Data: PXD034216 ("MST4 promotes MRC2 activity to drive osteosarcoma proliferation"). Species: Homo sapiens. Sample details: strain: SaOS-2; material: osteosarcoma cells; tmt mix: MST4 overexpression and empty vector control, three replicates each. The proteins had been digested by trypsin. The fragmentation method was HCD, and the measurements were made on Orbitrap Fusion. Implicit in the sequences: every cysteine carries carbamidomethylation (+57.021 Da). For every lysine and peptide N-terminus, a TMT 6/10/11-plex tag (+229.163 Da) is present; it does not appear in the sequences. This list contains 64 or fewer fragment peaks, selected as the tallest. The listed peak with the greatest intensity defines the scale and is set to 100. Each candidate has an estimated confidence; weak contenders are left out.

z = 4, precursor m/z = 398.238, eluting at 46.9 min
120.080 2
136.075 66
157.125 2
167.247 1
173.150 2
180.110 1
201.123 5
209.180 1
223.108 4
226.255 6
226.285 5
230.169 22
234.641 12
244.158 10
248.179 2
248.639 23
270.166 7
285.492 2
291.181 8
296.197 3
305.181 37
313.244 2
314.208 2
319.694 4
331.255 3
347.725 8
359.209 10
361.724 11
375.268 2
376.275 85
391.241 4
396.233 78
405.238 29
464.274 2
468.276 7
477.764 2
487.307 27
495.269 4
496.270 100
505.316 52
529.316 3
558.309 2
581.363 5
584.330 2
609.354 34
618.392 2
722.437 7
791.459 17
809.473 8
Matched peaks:
376.28,y1
505.32,y2
359.21,b1
496.27,b2
248.64,b2^2+
609.35,b3
305.18,b3^2+
722.44,b4
361.72,b4^2+
809.47,b5
405.24,b5^2+
487.31,y2-18
244.16,y2-18^2+
791.46,b5-18
396.23,b5-18^2+
477.76,b6-18^2+
468.28,a2
581.36,a3
201.12,internal-LS
296.20,internal-LLS-18
314.21,internal-LLS
136.08,imm(Y)
230.17,cleaved tag
Best candidate: EHLLSYLEK (prob. 99%)
PTMs: only the fixed ones
Monoisotopic mass: 1588.9230 Da
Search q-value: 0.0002
Taxon: Homo sapiens